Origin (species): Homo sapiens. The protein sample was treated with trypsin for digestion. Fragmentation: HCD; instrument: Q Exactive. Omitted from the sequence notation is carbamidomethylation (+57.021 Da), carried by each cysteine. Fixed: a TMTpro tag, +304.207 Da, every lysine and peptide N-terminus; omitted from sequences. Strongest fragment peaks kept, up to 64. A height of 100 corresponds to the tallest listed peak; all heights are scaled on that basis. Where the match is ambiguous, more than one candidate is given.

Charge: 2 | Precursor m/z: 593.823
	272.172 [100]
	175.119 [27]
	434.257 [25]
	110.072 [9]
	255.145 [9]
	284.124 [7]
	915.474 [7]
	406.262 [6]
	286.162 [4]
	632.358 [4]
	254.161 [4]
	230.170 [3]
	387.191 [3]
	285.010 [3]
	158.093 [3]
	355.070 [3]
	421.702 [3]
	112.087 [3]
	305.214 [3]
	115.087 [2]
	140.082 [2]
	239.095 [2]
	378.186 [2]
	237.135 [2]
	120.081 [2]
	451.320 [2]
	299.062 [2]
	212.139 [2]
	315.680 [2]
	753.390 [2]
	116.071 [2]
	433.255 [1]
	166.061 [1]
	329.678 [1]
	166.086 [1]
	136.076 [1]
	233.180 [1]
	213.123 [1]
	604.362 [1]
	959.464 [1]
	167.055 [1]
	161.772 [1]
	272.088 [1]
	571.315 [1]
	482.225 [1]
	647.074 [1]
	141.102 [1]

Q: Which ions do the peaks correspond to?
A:
ion	m/z
y1	175.119
y2	272.172
y7	753.390
b1	434.257
b3	632.358
b6	915.474
y1-NH3	158.093
y2-H2O	254.161
y2-NH3	255.145
a1	406.262
a3	604.362
int PAD	284.124
int PTPAD	482.225
imm R-NH3	112.087
whole tag	305.214

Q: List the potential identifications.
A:
* EPTPADPR (good)

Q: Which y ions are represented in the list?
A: y1, y2 and y7.

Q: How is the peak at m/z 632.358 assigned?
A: The peak at m/z 632.358 is the ion b3, which here means the first 3 residues (EPT), charge 1+.

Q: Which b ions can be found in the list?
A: b1, b3 and b6.